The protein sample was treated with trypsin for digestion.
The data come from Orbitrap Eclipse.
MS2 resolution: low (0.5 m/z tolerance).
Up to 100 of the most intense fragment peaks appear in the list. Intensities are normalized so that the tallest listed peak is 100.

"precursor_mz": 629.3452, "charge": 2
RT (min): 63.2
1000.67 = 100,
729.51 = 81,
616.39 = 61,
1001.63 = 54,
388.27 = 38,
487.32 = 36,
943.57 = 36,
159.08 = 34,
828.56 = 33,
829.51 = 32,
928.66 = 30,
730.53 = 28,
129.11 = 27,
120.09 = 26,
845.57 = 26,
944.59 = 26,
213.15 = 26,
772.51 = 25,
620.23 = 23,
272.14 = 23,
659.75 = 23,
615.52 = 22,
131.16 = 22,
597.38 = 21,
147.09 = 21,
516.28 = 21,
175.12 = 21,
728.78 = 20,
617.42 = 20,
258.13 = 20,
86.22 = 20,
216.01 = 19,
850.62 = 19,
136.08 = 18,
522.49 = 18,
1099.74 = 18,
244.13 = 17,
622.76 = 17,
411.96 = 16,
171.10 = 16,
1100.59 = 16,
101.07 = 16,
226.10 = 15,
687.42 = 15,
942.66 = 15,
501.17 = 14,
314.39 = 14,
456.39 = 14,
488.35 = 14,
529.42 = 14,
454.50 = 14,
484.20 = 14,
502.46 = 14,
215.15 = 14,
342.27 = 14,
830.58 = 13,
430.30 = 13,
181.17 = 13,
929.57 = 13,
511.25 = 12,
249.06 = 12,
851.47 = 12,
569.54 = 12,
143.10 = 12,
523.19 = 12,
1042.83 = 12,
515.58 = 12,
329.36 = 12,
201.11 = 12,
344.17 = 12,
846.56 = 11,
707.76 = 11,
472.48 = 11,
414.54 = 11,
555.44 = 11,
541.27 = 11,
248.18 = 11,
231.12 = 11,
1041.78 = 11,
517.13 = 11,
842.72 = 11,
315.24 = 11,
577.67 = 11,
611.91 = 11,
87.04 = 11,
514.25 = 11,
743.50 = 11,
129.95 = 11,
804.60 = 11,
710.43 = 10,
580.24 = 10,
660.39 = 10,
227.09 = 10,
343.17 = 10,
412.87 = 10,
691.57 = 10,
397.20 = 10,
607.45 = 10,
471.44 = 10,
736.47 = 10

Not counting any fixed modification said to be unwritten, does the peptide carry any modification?
No, there is none to report.

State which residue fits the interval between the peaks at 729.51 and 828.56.
Gap 99.05: valine (V), residue mass 99.07.

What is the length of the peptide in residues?
Peptide length = 13 residues.

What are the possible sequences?
1) SAVGDVLEVGVGR (99%)

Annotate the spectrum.
86.22 → L/I immonium
131.16 → a2
159.08 → b2
175.12 → y1
215.15 → y2-NH3
258.13 → b3
315.24 → b4
388.27 → y4
430.30 → b5
472.48 → y9 2+
487.32 → y5
488.35 → y5 13C
511.25 → b6-H2O
616.39 → y6
617.42 → y6 13C
729.51 → y7
730.53 → y7 13C
828.56 → y8
943.57 → y9
944.59 → y9 13C
1000.67 → y10
1001.63 → y10 13C
1099.74 → y11

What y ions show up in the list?
y1, y4, y5, y6, y7, y8, y9, y10 and y11.

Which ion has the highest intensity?
The identity of the m/z 1000.67 peak is y10: the last 10 residues (GDVLEVGVGR), charge 1+.

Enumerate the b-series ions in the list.
b2, b3, b4 and b5.